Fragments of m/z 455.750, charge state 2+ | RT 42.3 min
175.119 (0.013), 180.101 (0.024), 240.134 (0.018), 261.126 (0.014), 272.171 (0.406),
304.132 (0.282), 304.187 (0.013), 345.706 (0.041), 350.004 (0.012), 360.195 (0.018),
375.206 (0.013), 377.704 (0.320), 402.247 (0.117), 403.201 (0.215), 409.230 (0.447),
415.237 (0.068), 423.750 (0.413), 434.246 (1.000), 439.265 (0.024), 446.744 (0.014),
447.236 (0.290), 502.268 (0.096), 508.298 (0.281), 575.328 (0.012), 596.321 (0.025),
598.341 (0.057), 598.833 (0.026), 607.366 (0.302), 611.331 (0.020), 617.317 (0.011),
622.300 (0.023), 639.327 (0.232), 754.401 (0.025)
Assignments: y1 +R = 175.12 | y2 +P = 272.17 | y3 +H = 409.23 | y4 +V = 508.30 | y5 +V = 607.37 | y5++ = 304.19 | y6 +M[Oxidation] = 754.40 | y6++ = 377.70 | b2 +[Carbamyl]-LM[Oxidation] = 304.13 | b3 +V = 403.20 | b4 +V = 502.27 | b5 +H = 639.33 | y6-CH4SO++ = 345.71 | b2-CH4SO = 240.13 | b5-CH4SO = 575.33 | a3 = 375.21 | a5 = 611.33 | precursor-CH4SO++ = 423.75 | precursor-H2O++ = 446.74 | precursor-NH3++ = 447.24
Match: [Carbamyl]-LM[Oxidation]VVHPR
Conf.: strong
Competing matches: -
Share of listed intensity explained: 71%
Bond coverage: 6 of 6
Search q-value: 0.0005
From protein: Pro-epidermal growth factor (Egf, P01132)
Position in protein: 301-307
Taxon: Mus musculus
Order not shown by the fragments: none

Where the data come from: The biological material was derived from Mus musculus. Recorded for this sample: genotype: humanized sickle cell disease (Townes); material: urinary exosomes. Enzyme used for proteolysis: trypsin. Recorded with CID fragmentation (instrument: LTQ Orbitrap).